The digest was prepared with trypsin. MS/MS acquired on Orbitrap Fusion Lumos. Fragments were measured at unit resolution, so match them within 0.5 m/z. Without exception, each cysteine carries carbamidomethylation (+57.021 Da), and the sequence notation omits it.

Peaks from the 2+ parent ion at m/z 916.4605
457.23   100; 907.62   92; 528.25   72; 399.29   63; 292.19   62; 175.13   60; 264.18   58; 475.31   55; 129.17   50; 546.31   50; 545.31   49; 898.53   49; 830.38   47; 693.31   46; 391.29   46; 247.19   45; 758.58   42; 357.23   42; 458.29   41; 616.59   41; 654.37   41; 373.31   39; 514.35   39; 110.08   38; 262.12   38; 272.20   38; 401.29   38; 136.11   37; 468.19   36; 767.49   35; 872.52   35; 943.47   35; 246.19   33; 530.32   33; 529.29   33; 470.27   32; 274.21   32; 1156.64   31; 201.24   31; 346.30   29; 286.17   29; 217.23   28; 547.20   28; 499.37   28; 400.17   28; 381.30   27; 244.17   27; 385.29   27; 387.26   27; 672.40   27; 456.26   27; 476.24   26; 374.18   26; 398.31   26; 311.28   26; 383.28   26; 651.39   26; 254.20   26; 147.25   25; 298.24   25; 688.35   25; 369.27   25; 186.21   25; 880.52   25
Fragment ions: 110.08 (H immonium), 129.17 (y1-H2O+), 136.11 (Y immonium), 147.25 (y1+), 244.17 (y2-H2O+), 262.12 (y2+), 264.18 (a2+), 274.21 (b2-H2O+), 292.19 (b2+), 373.31 (b3-H2O+), 381.30 (y3-H2O+), 391.29 (b3+), 399.29 (y3+), 530.32 (y4+), 545.31 (b5-H2O+), 546.31 (b5-NH3+), 693.31 (y5+), 830.38 (y6+), 907.62 (p-H2O++), 943.47 (y7+), 1156.64 (y9+)
Sequence: QYVTALNVIHYMHDK (high)
Mods: none | Elemental formula: C83H126N22O23S | Monoisotopic mass: 1830.9087 Da | Mass error: -1.2 ppm | Intensity explained: 38% | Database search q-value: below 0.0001 | Measured neutral mass: 1830.906 Da | Residues whose order the peaks leave open: Q1-Y2, T4-L6, N7-V8